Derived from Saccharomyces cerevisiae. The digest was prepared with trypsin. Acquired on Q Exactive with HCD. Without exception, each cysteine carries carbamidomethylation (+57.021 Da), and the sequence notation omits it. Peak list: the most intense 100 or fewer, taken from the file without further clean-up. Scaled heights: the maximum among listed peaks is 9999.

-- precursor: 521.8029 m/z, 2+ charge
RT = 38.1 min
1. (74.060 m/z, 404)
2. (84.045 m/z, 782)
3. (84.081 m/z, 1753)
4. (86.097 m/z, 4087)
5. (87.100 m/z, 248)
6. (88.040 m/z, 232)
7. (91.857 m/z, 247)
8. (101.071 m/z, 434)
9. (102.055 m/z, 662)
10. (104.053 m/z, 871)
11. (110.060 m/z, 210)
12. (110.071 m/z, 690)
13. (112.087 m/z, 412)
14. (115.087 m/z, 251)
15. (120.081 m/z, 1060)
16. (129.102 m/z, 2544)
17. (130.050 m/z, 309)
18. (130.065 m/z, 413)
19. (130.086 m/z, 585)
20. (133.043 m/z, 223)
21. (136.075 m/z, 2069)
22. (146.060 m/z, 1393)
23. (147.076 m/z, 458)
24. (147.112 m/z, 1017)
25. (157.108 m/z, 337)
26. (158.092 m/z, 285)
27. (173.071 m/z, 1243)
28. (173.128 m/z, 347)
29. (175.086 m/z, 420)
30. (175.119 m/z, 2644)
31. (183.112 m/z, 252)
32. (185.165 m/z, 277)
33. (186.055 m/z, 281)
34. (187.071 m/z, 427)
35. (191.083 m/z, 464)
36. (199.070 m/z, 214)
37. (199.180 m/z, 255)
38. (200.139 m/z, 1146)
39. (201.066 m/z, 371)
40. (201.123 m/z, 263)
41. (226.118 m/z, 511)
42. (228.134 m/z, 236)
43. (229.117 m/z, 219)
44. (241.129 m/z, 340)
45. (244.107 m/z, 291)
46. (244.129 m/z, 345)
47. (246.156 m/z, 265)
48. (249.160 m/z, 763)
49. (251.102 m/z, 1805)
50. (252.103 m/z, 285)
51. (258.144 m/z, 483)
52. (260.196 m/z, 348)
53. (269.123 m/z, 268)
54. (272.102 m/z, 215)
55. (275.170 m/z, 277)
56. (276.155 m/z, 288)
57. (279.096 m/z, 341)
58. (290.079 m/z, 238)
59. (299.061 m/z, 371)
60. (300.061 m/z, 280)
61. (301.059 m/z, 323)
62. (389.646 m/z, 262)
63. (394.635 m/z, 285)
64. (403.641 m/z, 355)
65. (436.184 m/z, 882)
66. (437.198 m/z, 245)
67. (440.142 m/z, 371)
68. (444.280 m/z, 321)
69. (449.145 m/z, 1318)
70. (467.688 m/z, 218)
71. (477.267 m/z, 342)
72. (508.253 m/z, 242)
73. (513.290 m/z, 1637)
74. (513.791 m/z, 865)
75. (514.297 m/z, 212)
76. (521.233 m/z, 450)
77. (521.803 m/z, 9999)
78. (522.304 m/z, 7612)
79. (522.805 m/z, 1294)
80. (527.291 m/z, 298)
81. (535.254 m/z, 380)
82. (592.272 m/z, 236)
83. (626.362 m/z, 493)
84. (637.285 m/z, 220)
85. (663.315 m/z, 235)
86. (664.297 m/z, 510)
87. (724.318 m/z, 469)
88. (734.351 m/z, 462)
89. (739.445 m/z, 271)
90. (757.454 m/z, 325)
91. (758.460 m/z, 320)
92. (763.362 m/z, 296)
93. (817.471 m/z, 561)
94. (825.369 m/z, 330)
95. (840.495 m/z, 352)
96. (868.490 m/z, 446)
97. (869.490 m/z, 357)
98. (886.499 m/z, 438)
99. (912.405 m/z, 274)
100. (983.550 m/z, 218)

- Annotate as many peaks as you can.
  175.12 -> y1, 757.45 -> y7, 886.50 -> y8, 527.29 -> b5, 626.36 -> b6, 739.45 -> b7, 868.49 -> b8, 157.11 -> y1-18, 158.09 -> y1-17, 269.12 -> b2-17, 840.50 -> a8, 513.29 -> precursor-17(2+), 521.80 -> precursor(2+), 84.05 -> imm(E-18), 86.10 -> imm(L/I), 102.06 -> imm(E), 112.09 -> imm(R-17), 87.10 -> imm(L/I) iso1, 513.79 -> precursor-17(2+) iso1, 514.30 -> precursor-17(2+) iso2, 522.30 -> precursor(2+) iso1, 522.81 -> precursor(2+) iso2, 758.46 -> y7 iso1, 869.49 -> b8 iso1

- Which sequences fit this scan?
  1. REAGIVLER | 99%

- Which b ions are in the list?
  b5, b6, b7 and b8.

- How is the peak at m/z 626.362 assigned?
  Assignment for m/z 626.362: b6, i.e. the first 6 residues (REAGIV), charge 1+.